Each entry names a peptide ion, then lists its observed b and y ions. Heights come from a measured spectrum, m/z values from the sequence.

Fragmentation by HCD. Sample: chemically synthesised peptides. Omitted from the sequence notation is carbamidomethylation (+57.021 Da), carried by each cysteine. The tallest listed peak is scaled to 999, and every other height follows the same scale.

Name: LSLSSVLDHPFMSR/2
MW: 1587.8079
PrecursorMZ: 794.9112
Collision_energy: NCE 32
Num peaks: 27
175.119 150 y1
201.123 280 b2
262.151 80 y2
314.207 20 b3
393.191 50 y3
401.239 50 b4
445.203 30 y7^2
488.271 30 b5
501.745 70 y8^2
540.260 50 y4
551.279 80 y9^2
587.340 30 b6
594.795 140 y10^2
637.313 709 y5
638.311 330 y11^2
694.853 200 y12^2
738.369 210 y13^2
774.372 999 y6
815.451 30 b8
889.398 400 y7
952.510 80 b9
1002.483 559 y8
1101.551 210 y9
1188.583 300 y10
1275.615 380 y11
1388.699 50 y12
1475.731 40 y13

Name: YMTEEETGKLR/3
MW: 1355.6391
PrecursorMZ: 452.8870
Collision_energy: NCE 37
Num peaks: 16
175.119 549 y1
237.163 50 y4^2
287.687 130 y5^2
288.203 260 y2
295.111 70 b2
352.208 30 y6^2
416.298 110 y3
416.730 90 y7^2
473.319 609 y4
481.251 50 y8^2
531.775 90 y9^2
574.367 939 y5
703.410 729 y6
832.452 999 y7
961.495 340 y8
1062.543 140 y9

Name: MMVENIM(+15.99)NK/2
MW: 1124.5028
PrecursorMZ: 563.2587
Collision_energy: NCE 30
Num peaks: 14
147.113 40 y1
261.156 80 y2
263.088 699 b2
362.157 120 b3
408.191 230 y3
432.218 50 y7^2
491.199 20 b4
497.738 40 y8^2
521.275 90 y4
635.318 320 y5
718.326 10 b6
764.361 599 y6
863.429 999 y7
994.470 250 y8

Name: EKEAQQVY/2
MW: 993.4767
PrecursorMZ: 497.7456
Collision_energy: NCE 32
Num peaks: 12
182.081 999 y1
258.145 40 b2
281.150 160 y2
293.645 30 b5^2
357.674 50 b6^2
387.187 60 b3
409.208 20 y3
458.225 50 b4
586.283 160 b5
714.342 290 b6
813.410 100 b7
865.441 20 y7

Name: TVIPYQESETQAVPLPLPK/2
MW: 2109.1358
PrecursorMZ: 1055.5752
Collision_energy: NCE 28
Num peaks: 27
201.123 360 b2
244.166 250 y2
314.207 100 b3
411.260 20 b4
454.302 270 y4
567.386 20 y5
664.439 749 y6
702.382 30 b6
763.508 120 y7
768.917 40 y14^2
831.425 30 b7
834.545 100 y8
850.449 10 y15^2
898.975 999 y16^2
918.457 10 b8
955.517 270 y17^2
962.603 60 y9
1047.499 20 b9
1063.651 110 y10
1148.547 10 b10
1192.694 50 y11
1279.726 120 y12
1347.643 30 b12
1408.768 90 y13
1446.711 40 b13
1536.827 40 y14
1796.943 90 y16